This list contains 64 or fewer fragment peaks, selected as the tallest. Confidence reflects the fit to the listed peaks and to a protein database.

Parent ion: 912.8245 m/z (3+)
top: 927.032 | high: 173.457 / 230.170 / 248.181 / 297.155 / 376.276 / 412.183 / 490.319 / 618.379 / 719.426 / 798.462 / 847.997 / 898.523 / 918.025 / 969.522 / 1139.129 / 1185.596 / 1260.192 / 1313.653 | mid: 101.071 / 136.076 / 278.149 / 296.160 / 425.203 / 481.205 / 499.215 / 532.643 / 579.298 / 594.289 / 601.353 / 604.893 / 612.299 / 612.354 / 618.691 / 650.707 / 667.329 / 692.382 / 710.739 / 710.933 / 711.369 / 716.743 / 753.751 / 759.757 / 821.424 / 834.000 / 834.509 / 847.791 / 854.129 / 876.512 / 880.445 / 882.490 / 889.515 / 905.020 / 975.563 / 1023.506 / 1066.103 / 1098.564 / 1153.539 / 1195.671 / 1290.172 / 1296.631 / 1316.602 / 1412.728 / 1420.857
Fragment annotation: 376.276 is y1 +K(tmt); 604.893 is y6++; 1420.857 is y8 +PD; 710.933 is y8++; 579.298 is b3 +(tmt)-DAY; 692.382 is b4 +I; 821.424 is b5 +E; 1153.539 is b8 +C(cam)TA; 1316.602 is b9 +Y; 136.076 is imm(Y); 230.170 is tag ion
Proposed peptides:
1. (tmt)-DAYIEC(cam)TAYPDK(tmt)NFTLK(tmt) [high]
Modifications: a TMT 6/10/11-plex tag on the N-terminus, carbamidomethylation on C6, a TMT 6/10/11-plex tag on K12 and a TMT 6/10/11-plex tag on K17; Calculated mass: 2735.4449 Da; Share of listed intensity explained: 16%; Bond coverage: 7 of 16; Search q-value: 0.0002; Organism: Homo sapiens; Observed mass: 2735.452 Da

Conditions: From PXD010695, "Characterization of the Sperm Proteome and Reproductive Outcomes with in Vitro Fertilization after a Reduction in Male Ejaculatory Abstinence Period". The sample comes from Homo sapiens. Conditions of this sample: material: sperm from semen; clinical group: normal. Cleavage enzyme: trypsin. Instrument used: Orbitrap Fusion. Fragmentation used: HCD.